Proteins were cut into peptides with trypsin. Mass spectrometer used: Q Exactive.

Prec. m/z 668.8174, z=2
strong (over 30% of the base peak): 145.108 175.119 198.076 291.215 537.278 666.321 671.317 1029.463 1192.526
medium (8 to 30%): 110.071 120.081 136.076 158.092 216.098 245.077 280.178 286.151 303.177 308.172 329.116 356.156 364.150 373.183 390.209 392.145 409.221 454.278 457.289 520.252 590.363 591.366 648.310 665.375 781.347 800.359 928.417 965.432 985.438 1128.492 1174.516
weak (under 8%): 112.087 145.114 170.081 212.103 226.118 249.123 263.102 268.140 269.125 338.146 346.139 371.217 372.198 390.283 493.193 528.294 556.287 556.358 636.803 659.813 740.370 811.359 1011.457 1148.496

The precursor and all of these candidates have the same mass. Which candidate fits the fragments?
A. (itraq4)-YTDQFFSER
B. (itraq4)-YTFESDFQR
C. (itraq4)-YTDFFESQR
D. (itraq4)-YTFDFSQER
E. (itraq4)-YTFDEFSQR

(itraq4)-YTFDEFSQR, candidate E. Tally of matched b and y ions: 5 for A, 8 for B, 9 for C, 9 for D and 13 for E.

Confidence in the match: confident
Ions assigned: imm R-NH3 (112.087), imm F (120.081), imm Y (136.076), tag ion (145.108), y1-NH3 (158.092), y1 (175.119), internal SQ (216.098), internal DE (245.077), internal TF (249.123), internal FD (263.102), a1 (280.178), y2-NH3 (286.151), y2 (303.177), b1 (308.172), internal TFD-H2O (346.139), internal TFD (364.150), y3-H2O (372.198), y3-NH3 (373.183), y3 (390.209), internal FDE (392.145), b2 (409.221), internal TFDE (493.193), y4-NH3 (520.252), a3 (528.294), y4 (537.278), b3 (556.287), y5-H2O (648.310), p-H2O²⁺ (659.813), y5 (666.321), b4 (671.317), y6 (781.347), b5 (800.359), y7 (928.417), y8-H2O (1011.457), y8 (1029.463)